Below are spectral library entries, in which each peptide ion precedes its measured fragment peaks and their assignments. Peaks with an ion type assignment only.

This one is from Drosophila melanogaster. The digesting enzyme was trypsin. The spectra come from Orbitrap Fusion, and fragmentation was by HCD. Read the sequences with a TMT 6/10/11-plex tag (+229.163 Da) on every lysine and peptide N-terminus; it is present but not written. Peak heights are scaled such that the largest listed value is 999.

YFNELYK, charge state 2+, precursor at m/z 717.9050
120.081, 18 "immonium F"
136.076, 21 "immonium Y"
230.170, 999 "whole tag"
244.093, 28 "internal NE"
262.118, 35 "internal FN"
357.177, 26 "internal NEL"
359.249, 10 "y1-17"
365.238, 250 "a1"
376.275, 350 "y1"
391.161, 56 "internal FNE"
393.233, 404 "b1"
504.245, 17 "internal FNEL"
512.307, 84 "a2"
539.339, 340 "y2"
540.302, 166 "b2"
626.350, 48 "a3"
652.423, 222 "y3"
654.345, 176 "b3"
708.901, 21 "precursor-18(2+)"
709.393, 62 "precursor-17(2+)"
755.393, 167 "a4"
763.456, 33 "y4-18"
781.466, 96 "y4"
783.388, 439 "b4"
868.477, 66 "a5"
878.484, 19 "y5-17"
895.510, 133 "y5"
896.471, 229 "b5"
1031.541, 32 "a6"
1042.577, 170 "y6"
1059.535, 90 "b6"
Confidence in the match: firm, 99%

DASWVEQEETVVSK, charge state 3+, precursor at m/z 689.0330
159.092, 47 "immonium W"
173.128, 59 "internal TV-28"
201.123, 63 "internal TV"
229.118, 61 "internal VE"
230.170, 436 "whole tag"
240.097, 221 "internal EQ-18"
241.081, 178 "internal EE-18"
258.108, 187 "internal EQ"
259.092, 50 "internal EE"
345.196, 89 "b1"
369.140, 82 "internal EQE-18"
376.275, 558 "y1"
387.150, 66 "internal EQE"
416.234, 89 "b2"
463.307, 963 "y2"
485.255, 54 "b3-18"
503.266, 345 "b3"
544.365, 33 "y3-18"
562.375, 999 "y3"
661.444, 249 "y4"
671.334, 105 "b4-18"
760.418, 104 "a5"
762.491, 202 "y5"
788.413, 752 "b5"
873.524, 57 "y6-18"
889.462, 50 "a6"
891.534, 83 "y6"
917.456, 512 "b6"
1020.577, 36 "y7"
1045.514, 161 "b7"
1174.556, 58 "b8"
1386.636, 40 "b10-18"
1387.639, 60 "b10-18 13C"
Confidence in the match: firm, 99%

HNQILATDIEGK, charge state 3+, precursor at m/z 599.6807
157.134, 15 "internal LA-28"
185.129, 37 "internal LA"
201.124, 58 "internal DI-28"
215.139, 16 "internal IE-28"
217.082, 32 "internal TD"
229.119, 14 "internal DI"
230.170, 216 "whole tag"
241.140, 61 "b2(2+)"
243.134, 15 "internal IE"
270.109, 41 "internal ATD-18"
288.119, 30 "internal ATD"
296.656, 35 "b3-17(2+)"
305.169, 999 "b3(2+)"
339.234, 17 "a1"
353.198, 19 "b4-17(2+)"
361.711, 455 "b4(2+)"
367.229, 108 "b1"
376.276, 148 "y1"
401.203, 28 "internal LATD"
418.253, 145 "b5(2+)"
433.298, 633 "y2"
453.772, 52 "b6(2+)"
481.273, 168 "b2"
495.291, 22 "b7-18(2+)"
544.330, 80 "y3-18"
552.804, 27 "b8-18(2+)"
561.810, 32 "b8(2+)"
562.340, 662 "y3"
581.337, 66 "a3"
609.331, 487 "b3"
675.425, 221 "y4"
694.421, 87 "a4"
705.388, 17 "b4-17"
722.416, 314 "b4"
790.452, 156 "y5"
807.505, 20 "a5"
835.500, 143 "b5"
891.500, 138 "y6"
906.538, 62 "b6"
944.527, 28 "y7-18"
962.537, 108 "y7"
1057.611, 14 "y8-18"
1075.621, 36 "y8"
1122.612, 86 "b8"
Confidence in the match: firm, 99%

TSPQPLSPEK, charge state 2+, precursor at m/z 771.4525
226.119, 162 "internal PQ"
230.170, 817 "whole tag"
298.176, 69 "internal PLS"
303.223, 137 "a1"
331.218, 399 "b1"
376.276, 477 "y1"
390.255, 205 "a2"
400.240, 104 "b2-18"
418.250, 584 "b2"
505.319, 42 "y2"
515.303, 38 "b3"
523.288, 38 "internal PQPLS"
602.372, 999 "y3"
615.367, 313 "a4"
643.362, 622 "b4"
689.403, 598 "y4"
740.413, 39 "b5"
762.446, 84 "precursor-18(2+)"
802.488, 91 "y5"
825.504, 145 "a6"
853.499, 207 "b6"
881.531, 46 "y6-18"
899.541, 918 "y6"
912.537, 75 "a7"
922.521, 41 "b7-18"
940.531, 242 "b7"
1010.573, 77 "y7-17"
1124.652, 266 "y8"
1166.626, 54 "b9"
1211.684, 95 "y9"
Confidence in the match: firm, 99%